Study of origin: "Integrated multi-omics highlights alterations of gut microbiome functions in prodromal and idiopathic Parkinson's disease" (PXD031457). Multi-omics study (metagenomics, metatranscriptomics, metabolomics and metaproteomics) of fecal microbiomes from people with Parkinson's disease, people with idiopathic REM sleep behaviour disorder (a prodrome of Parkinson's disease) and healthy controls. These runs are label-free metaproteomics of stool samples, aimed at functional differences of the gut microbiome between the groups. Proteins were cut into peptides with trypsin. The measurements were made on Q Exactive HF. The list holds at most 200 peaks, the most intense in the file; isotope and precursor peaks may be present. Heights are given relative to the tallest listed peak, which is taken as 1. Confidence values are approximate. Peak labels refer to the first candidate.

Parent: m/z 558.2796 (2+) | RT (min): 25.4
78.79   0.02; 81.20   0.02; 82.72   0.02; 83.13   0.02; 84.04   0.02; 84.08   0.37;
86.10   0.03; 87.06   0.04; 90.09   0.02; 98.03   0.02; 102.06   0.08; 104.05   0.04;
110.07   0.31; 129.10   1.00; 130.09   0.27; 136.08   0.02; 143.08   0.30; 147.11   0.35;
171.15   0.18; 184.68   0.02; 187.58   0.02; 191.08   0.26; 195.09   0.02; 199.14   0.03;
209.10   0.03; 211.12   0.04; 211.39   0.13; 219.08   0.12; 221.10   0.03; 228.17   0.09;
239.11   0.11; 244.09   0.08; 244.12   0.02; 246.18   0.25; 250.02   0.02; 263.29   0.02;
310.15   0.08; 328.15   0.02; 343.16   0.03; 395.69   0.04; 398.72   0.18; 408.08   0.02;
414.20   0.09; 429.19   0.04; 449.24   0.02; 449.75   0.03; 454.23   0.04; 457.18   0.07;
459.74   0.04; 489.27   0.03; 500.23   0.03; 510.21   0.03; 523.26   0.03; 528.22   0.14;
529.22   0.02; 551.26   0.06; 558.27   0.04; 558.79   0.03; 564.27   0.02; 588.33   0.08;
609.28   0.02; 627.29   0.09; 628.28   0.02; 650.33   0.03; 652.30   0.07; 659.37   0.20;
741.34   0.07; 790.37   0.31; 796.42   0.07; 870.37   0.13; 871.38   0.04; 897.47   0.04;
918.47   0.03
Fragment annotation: {"147.11": "y1 +K", "246.18": "y2 +V", "489.27": "y4 +NE", "588.33": "y5 +V", "659.37": "y6 +A", "796.42": "y7 +H", "398.72": "y7 2+", "897.47": "y8 +T", "449.24": "y8 2+", "219.08": "b2 +SM", "457.18": "b4 +TH", "528.22": "b5 +A", "627.29": "b6 +V", "741.34": "b7 +N", "870.37": "b8 +E", "129.10": "y1-H2O", "130.09": "y1-NH3", "228.17": "y2-H2O", "510.21": "b5-H2O", "609.28": "b6-H2O", "191.08": "a2", "429.19": "a4", "500.23": "a5", "558.27": "p 2+", "209.10": "int HA", "211.12": "int TH-CO", "221.10": "int TH-H2O", "239.11": "int TH", "244.09": "int NE", "310.15": "int THA", "343.16": "int VNE", "414.20": "int AVNE", "84.04": "immonium E-H2O", "84.08": "immonium K-NH3", "87.06": "immonium N", "102.06": "immonium E", "104.05": "immonium M", "110.07": "immonium H", "871.38": "b8 isotope"}
Assignment: SMTHAVNEVK (confidence 0.99)
PTMs: none
Error: +0.5 ppm
Bond coverage: 8 of 9
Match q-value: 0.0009
Precursor neutral mass: 1114.545 Da
Termini: one end was not made by the enzyme
Order taken from the database: S1-M2